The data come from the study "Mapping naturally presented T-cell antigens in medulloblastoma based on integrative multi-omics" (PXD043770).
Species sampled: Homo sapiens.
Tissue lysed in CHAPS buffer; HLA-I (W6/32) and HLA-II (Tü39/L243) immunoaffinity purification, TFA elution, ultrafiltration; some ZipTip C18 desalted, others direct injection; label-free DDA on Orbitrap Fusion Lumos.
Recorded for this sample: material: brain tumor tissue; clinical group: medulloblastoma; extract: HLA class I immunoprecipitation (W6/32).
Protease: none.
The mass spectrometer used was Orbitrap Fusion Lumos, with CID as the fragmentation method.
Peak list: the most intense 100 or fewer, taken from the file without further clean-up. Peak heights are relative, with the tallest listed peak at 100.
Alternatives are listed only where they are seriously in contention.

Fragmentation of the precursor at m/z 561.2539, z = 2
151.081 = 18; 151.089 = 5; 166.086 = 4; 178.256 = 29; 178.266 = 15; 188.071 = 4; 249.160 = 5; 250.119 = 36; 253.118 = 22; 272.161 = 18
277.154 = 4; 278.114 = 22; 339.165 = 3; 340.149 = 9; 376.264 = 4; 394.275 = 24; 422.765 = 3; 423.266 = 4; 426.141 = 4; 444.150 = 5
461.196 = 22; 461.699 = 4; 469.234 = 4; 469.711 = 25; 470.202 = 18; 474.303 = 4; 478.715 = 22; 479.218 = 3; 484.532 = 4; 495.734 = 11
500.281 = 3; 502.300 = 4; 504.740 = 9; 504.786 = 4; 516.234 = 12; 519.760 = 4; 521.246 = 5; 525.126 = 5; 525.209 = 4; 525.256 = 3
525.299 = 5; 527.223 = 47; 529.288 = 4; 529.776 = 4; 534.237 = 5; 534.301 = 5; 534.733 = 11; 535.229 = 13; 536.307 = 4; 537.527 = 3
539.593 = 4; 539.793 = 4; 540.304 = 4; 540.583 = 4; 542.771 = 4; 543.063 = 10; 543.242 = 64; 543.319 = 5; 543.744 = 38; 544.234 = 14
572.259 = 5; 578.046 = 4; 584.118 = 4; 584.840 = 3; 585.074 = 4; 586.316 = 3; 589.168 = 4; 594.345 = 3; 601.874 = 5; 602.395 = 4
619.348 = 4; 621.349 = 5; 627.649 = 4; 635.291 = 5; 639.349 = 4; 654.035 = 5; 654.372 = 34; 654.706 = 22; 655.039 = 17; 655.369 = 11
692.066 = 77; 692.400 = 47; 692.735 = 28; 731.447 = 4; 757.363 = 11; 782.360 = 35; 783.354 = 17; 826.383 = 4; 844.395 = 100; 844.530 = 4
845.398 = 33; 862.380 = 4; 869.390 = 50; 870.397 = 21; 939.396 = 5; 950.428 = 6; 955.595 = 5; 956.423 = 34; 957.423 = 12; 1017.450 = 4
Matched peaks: y1 = 166.086, y2 = 253.118, y3 = 340.149, y6 = 757.363, y7 = 844.395, b2 = 278.114, b4 = 521.246, b5 = 635.291, b6 = 782.360, b7 = 869.390, b8 = 956.423, b8^2+ = 478.715, y7-H2O = 826.383, b8-NH3 = 939.396, b8-H2O^2+ = 469.711, b8-NH3^2+ = 470.202, a2 = 250.119, b8^2+ isotope = 479.218, y7 isotope = 845.398, b7 isotope = 870.397, b8 isotope = 957.423
Likeliest peptide: NYSRNFSSF
Probability correct: 99%
Also possible: none
Modified residues: none
Error: -0.5 ppm
Intensity explained: 36%
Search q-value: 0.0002
Taxon: Homo sapiens
Measured neutral mass: 1120.493 Da